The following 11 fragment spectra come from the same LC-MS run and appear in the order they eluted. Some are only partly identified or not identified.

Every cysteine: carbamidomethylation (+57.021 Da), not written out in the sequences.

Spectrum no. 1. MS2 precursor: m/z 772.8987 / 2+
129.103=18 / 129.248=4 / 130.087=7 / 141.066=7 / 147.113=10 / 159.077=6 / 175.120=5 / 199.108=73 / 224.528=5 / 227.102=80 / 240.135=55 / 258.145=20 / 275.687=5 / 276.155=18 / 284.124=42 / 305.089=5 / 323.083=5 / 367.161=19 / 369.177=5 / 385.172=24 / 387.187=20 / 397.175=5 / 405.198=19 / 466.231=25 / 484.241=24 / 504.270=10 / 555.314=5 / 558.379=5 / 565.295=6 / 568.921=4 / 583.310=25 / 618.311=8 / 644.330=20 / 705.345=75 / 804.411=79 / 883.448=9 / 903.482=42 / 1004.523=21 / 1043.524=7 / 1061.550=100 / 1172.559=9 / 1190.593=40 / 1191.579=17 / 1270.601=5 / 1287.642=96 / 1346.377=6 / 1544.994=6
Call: ASVPEGTVVSNVEEK
Estimated confidence: 99%
Mods: none
Molecular formula: C65H109N17O26
Order not shown by the fragments: A1-S2
Assigned peaks: 1061.550 [y10] | 1287.642 [y12] | 227.102 [internal PE] | 804.411 [y7] | 705.345 [y6] | 199.108 [internal PE-CO] | 240.135 [b3-H2O] | 903.482 [y8] | 284.124 [internal PEG] | 1190.593 [y11] | 466.231 [b5-H2O] | 583.310 [internal PEGTVV] | 484.241 [b5] | 385.172 [internal PEGT] | 1004.523 [y9] | 258.145 [b3] | 644.330 [y12 2+] | 387.187 [y3-H2O] | 405.198 [y3] | 276.155 [y2] | 129.103 [y1-H2O] | 147.113 [y1] | 504.270 [y4] | 618.311 [y5] | 141.066 [b2-H2O] | 130.087 [y1-NH3] | 159.077 [b2]

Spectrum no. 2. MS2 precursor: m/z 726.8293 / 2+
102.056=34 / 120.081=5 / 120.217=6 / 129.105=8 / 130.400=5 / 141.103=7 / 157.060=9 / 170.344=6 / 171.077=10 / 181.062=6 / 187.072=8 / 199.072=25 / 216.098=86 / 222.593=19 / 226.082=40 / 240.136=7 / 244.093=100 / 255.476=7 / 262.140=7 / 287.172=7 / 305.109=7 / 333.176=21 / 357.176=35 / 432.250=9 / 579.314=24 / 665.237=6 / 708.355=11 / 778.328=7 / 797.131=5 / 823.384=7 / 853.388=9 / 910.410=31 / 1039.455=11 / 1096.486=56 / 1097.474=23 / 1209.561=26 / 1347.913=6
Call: NELGESDEFVAS[Formyl]K
Estimated confidence: 90%
Mods: formylation on S12
Molecular formula: C61H93N15O26
Order not shown by the fragments: N1-E2, S12-K13
Assigned peaks: 244.093 [b2] | 216.098 [a2] | 1096.486 [y10] | 226.082 [b2-H2O] | 357.176 [b3] | 102.056 [Imm-E] | 910.410 [y8] | 1209.561 [y11] | 579.314 [y5] | 333.176 [y3] | 1039.455 [y9] | 708.355 [y6] | 432.250 [y4] | 187.072 [internal GE] | 823.384 [y7] | 262.140 [y2] | 120.081 [Imm-F]

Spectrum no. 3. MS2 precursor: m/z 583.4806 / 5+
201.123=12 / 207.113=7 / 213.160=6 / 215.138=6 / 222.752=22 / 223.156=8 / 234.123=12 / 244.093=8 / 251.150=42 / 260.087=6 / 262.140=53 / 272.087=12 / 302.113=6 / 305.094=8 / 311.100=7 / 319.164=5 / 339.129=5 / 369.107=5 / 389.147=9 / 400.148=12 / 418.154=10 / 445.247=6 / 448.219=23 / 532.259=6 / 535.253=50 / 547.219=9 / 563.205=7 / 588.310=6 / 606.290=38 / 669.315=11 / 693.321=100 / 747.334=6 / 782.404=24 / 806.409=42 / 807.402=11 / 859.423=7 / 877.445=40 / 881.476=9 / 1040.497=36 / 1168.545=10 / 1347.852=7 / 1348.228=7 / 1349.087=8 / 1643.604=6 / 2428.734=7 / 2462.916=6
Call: LHGHSHIVSDCVISSDGAYALSASWDK at M+1
Estimated confidence: 99%
Mods: only the fixed ones
Molecular formula: C126H190N36O42S
Order not shown by the fragments: L1-H2, G3-S5, S9-D16, G17-A18, D26-K27
Assigned peaks: 693.321 [y6] | 262.140 [y2] | 535.253 [y4] | 251.150 [b2] | 806.409 [y7] | 877.445 [y8] | 606.290 [y5] | 1040.497 [y9] | 782.404 [b7] | 448.219 [y3] | 201.123 [internal IS] | 669.315 [b6] | 1168.545 [y11] | 881.476 [b8] | 389.147 [internal SWD] | 244.093 [internal DGA] | 223.156 [a2] | 859.423 [y8-H2O] | 260.087 [internal SDG] | 302.113 [internal WD] | 532.259 [b5] | 213.160 [internal IV]

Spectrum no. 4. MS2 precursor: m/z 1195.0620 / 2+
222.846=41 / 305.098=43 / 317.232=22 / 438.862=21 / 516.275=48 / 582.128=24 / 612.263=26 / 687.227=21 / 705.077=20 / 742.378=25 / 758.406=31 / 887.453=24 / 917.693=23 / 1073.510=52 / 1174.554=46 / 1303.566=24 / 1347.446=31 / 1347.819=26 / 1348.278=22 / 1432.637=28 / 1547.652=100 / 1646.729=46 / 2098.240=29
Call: GLAGESNLVDEETGEELEGTNPK at M+1
Estimated confidence: 90%
Mods: none
Molecular formula: C98H158N26O43
Order not shown by the fragments: G1-L8, G14-E15, L17-E18, G19-K23
Assigned peaks: 1547.652 [y14] | 1073.510 [y10] | 516.275 [y5] | 1646.729 [y15] | 1174.554 [y11] | 758.406 [y7] | 1432.637 [y13] | 612.263 [b7-NH3] | 742.378 [b8] | 887.453 [y8]

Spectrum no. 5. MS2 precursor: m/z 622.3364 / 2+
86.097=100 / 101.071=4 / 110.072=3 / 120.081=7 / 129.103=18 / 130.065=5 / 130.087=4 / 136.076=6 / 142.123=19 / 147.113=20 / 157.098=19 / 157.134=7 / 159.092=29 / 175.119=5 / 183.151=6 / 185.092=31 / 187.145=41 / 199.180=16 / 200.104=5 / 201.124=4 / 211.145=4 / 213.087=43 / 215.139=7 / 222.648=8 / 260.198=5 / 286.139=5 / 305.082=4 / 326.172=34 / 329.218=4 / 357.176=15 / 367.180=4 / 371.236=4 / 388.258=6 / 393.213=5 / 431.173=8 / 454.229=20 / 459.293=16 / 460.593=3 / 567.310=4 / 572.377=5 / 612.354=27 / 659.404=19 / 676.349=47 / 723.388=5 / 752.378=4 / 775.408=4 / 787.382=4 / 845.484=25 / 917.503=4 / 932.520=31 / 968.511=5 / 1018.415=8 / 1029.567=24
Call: IPDLQPWM[Oxidation]VK at M+1
Estimated confidence: 98%
Mods: oxidation on M8
Molecular formula: C58H91N13O15S
Order not shown by the fragments: I1-P2, L4-Q5, P6-W7, M8-V9
Assigned peaks: 86.097 [Imm-L/I] | 676.349 [y5] | 326.172 [b3] | 159.092 [Imm-W] | 612.354 [y5-CH4SO] | 454.229 [internal PDLQ] | 147.113 [y1] | 129.103 [y1-H2O] | 357.176 [internal DLQ] | 431.173 [internal PWM[Oxidation]] | 183.151 [a2] | 393.213 [y3] | 917.503 [y7] | 130.087 [y1-NH3] | 787.382 [y6-NH3] | 567.310 [b5] | 329.218 [y3-CH4SO] | 101.071 [Imm-Q] | 211.145 [b2]

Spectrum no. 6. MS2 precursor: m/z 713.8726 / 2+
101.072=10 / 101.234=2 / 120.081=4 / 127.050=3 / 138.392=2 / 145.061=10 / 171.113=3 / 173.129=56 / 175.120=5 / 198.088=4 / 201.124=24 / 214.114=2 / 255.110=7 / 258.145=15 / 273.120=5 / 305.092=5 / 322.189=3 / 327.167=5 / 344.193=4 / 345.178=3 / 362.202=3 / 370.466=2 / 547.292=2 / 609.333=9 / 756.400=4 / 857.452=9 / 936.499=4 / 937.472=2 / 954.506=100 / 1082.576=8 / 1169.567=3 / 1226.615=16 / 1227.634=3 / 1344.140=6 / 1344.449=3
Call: SLGSQPTFSSLFR
Estimated confidence: 99%
Mods: none
Molecular formula: C64H99N17O20
Order not shown by the fragments: S1-L2, S9-L11
Assigned peaks: 954.506 [y8] | 173.129 [a2] | 201.124 [b2] | 1226.615 [y11] | 258.145 [b3] | 145.061 [internal GS] | 101.072 [Imm-Q] | 609.333 [y5] | 857.452 [y7] | 1082.576 [y9] | 255.110 [internal GSQ-H2O] | 327.167 [b4-H2O] | 175.120 [y1] | 273.120 [internal GSQ] | 756.400 [y6] | 120.081 [Imm-F] | 936.499 [y8-H2O] | 171.113 [internal LG] | 345.178 [b4] | 322.189 [y2] | 127.050 [internal GS-H2O] | 937.472 [y8-NH3]

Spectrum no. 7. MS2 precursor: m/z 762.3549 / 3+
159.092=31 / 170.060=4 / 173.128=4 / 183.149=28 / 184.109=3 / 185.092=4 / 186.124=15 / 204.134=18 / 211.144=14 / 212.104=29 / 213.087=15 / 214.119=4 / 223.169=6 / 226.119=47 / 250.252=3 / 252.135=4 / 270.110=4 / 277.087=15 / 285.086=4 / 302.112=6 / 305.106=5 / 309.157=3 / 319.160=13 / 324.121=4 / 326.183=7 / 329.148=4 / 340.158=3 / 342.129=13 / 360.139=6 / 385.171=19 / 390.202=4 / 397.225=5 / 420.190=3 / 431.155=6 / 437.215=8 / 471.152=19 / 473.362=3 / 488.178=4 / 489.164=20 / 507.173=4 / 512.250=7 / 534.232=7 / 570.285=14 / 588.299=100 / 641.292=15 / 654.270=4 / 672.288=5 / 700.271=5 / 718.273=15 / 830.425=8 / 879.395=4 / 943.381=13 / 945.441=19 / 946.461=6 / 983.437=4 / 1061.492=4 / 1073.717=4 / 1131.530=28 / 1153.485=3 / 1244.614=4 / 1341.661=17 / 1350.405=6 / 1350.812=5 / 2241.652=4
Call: ETEM[Oxidation]PNPQPLWDEIPTADGK at M+1
Estimated confidence: 99%
Mods: oxidation on M4
Molecular formula: C99H150N24O36S
Order not shown by the fragments: E1-E3, P5-N6, P7-Q8, E13-I14, P15-T16, G19-K20
Assigned peaks: 588.299 [y6] | 226.119 [internal PQ] | 159.092 [Imm-W] | 212.104 [internal PN] | 1131.530 [y10] | 183.149 [internal PL-CO] | 489.164 [b4-H2O] | 385.171 [internal PTAD] | 945.441 [y9] | 204.134 [y2] | 1341.661 [y12] | 277.087 [internal EM[Oxidation]] | 213.087 [b2-H2O] | 186.124 [y2-H2O] | 641.292 [internal PLWDE] | 718.273 [b6] | 570.285 [y6-H2O] | 211.144 [internal PL] | 943.381 [b8] | 319.160 [y3] | 342.129 [b3-H2O] | 437.215 [internal PNPQ] | 830.425 [y8] | 512.250 [internal PLWD] | 302.112 [internal WD] | 360.139 [b3] | 431.155 [internal WDE] | 397.225 [internal PLW] | 1244.614 [y11] | 390.202 [y4] | 654.270 [b6-CH4SO] | 507.173 [b4] | 488.178 [internal EM[Oxidation]PN] | 309.157 [internal PNP] | 184.109 [internal PN-CO]

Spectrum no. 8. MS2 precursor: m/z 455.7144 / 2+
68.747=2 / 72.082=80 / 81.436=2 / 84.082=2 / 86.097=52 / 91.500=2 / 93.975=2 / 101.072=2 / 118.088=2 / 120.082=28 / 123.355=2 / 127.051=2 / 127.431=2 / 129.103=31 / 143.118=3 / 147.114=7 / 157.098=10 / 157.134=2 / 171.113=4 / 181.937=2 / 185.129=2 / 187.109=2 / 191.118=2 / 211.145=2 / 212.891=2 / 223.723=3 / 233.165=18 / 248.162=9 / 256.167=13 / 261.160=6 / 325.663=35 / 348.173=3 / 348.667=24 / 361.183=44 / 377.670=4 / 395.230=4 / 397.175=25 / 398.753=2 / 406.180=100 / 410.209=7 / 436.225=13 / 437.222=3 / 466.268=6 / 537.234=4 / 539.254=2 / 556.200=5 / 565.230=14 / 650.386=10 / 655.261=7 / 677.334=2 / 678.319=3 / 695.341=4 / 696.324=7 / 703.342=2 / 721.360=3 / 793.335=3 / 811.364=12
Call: GVVVDGLDV plus a calcium ion in place of two protons (+37.947 Da), site not determined
Estimated confidence: 75%
Not ruled out: other (confidence 25%)
Assigned peaks: 72.082 [Imm-V] | 86.097 [Imm-L/I] | 129.103 [a2] | 565.230 [b6] | 256.167 [b3] | 157.098 [b2] | 655.261 [y6] | 556.200 [y5] | 537.234 [a6] | 793.335 [b8] | 678.319 [b7] | 118.088 [y1]

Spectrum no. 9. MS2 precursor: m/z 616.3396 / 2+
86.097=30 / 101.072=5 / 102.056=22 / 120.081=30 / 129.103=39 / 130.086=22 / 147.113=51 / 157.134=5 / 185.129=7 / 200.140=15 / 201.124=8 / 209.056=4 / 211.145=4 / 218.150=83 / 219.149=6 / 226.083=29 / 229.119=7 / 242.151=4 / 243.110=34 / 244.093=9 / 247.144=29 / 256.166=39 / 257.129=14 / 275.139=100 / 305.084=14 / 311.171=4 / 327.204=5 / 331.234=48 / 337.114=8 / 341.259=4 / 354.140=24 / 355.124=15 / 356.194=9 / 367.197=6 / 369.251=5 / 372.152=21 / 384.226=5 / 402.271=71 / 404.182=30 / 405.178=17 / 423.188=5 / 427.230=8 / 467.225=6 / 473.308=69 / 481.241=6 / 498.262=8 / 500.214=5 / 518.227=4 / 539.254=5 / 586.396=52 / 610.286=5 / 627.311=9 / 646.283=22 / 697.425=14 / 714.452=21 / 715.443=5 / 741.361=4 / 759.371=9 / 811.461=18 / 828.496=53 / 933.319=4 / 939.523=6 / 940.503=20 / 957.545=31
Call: [Formyl]-FVENQLAALAK
Estimated confidence: 85%
Not ruled out: other (confidence 15%)
Mods: formylation on the N-terminus
Molecular formula: C56H90N14O17
Order not shown by the fragments: F1-V2
Assigned peaks: 275.139 [b2] | 218.150 [y2] | 402.271 [y4] | 473.308 [y5] | 828.496 [y8] | 586.396 [y6] | 147.113 [y1] | 331.234 [y3] | 256.166 [internal LAA] | 129.103 [y1-H2O] | 243.110 [internal NQ] | 957.545 [y9] | 120.081 [Imm-F] | 404.182 [b3] | 86.097 [Imm-L/I] | 226.083 [internal EN-H2O] | 247.144 [a2] | 354.140 [internal ENQ-H2O] | 646.283 [b5] | 102.056 [Imm-E] | 130.086 [y1-NH3] | 714.452 [y7] | 372.152 [internal ENQ] | 940.503 [y9-NH3] | 200.140 [y2-H2O] | 697.425 [y7-NH3] | 257.129 [b2-H2O] | 244.093 [internal EN] | 759.371 [b6] | 356.194 [internal NQL] | 427.230 [internal NQLA] | 201.124 [y2-NH3] | 185.129 [internal LA] | 229.119 [internal VE] | 939.523 [y9-H2O] | 101.072 [Imm-Q] | 369.251 [internal LAAL] | 384.226 [internal QLAA] | 327.204 [internal AALA] | 157.134 [internal LA-CO] | 500.214 [b4-H2O] | 741.361 [b6-H2O] | 242.151 [internal QL] | 518.227 [b4]

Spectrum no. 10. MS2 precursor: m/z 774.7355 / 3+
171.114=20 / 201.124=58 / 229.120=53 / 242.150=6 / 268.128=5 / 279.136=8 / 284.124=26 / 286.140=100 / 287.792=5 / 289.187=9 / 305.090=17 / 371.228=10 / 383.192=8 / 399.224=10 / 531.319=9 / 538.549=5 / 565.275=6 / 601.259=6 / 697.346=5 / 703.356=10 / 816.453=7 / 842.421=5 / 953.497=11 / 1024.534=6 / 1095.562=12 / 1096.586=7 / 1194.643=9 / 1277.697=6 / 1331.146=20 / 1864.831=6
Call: DLGLQPGEVAM[Oxidation]VAAHLGDLEAAK at M+1
Estimated confidence: 98%
Mods: oxidation on M11
Molecular formula: C100H165N27O34S
Order not shown by the fragments: D1-L2, Q5-M11, G17-D18, L19-E20, A21-K23
Assigned peaks: 286.140 [b3] | 201.124 [a2] | 229.120 [b2] | 284.124 [internal PGE] | 171.114 [internal LG] | 1095.562 [y11] | 953.497 [y9] | 371.228 [a4] | 399.224 [b4] | 703.356 [y7] | 1194.643 [y12] | 289.187 [y3] | 531.319 [y5] | 383.192 [internal PGEV] | 816.453 [y8] | 1024.534 [y10] | 242.150 [internal LQ] | 268.128 [b3-H2O]

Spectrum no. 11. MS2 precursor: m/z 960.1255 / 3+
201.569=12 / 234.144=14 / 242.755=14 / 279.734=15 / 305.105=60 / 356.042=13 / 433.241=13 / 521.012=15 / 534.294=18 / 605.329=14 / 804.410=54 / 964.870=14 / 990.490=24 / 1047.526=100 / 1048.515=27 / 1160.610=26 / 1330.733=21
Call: Q[Deamidated]SIDDDAGQTGQM[Oxidation]LAGLLGWAQATQASK
Estimated confidence: 25%
Not ruled out: QSIDDDAGQTGQM[Oxidation]LAGLLGWAQATQASK at M+1 (confidence 25%); QSIDDDAGQ[Deamidated]TGQM[Oxidation]LAGLLGWAQATQASK (confidence 20%); QSIDDDAGQTGQ[Deamidated]M[Oxidation]LAGLLGWAQATQASK (confidence 20%)
Assigned peaks under the best match: 1047.526 [y10] | 804.410 [y8] | 1160.610 [y11] | 990.490 [y9] | 1330.733 [y13] | 534.294 [y5] | 605.329 [y6] | 234.144 [y2] | 433.241 [y4]

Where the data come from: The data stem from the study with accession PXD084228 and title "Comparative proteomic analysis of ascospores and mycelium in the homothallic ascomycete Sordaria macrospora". Sample species: Sordaria macrospora. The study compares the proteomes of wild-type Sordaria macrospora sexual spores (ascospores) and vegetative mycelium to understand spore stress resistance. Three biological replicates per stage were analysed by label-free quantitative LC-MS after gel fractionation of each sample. Recorded for this sample: genotype: wild type; medium: SWG medium. Protein digestion was performed with trypsin. MS instrument: Q Exactive HF | fragmentation: HCD.